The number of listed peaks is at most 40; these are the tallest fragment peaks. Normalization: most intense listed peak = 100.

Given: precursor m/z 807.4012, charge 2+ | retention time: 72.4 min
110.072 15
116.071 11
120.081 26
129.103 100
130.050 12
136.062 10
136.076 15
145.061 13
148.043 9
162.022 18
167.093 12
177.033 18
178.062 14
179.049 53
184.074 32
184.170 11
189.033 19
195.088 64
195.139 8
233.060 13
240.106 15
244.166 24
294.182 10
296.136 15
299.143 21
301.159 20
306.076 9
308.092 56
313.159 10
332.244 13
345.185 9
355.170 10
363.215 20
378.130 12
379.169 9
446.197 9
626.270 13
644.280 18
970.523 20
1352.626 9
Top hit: GHTNSFPSLENSVKP
Confidence in the match: 0.90
Mods: none | Intensity explained: 29% | Protein: Very long chain fatty acid elongase 5 (Elovl5, Q8BHI7) | Position in protein: 279-293 | Observed mass: 1612.788 Da | Order taken from the database: G1-H2, N4-F6, P7-V13
Fragment assignments: [(110.072, "Imm-H"), (116.071, "y1"), (120.081, "Imm-F"), (167.093, "a2"), (195.088, "b2"), (244.166, "y2"), (296.136, "b3"), (626.270, "b6-H2O"), (644.280, "b6"), (970.523, "y9"), (1352.626, "b13-H2O")]

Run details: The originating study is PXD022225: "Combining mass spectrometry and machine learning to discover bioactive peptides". The sample derives from Mus musculus. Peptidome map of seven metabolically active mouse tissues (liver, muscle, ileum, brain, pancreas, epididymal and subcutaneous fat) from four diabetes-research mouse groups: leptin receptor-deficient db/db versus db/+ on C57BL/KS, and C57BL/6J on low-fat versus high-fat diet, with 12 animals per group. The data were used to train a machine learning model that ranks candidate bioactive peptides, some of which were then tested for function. Peptides analyzed as is, no protease digest. Fragmentation: HCD.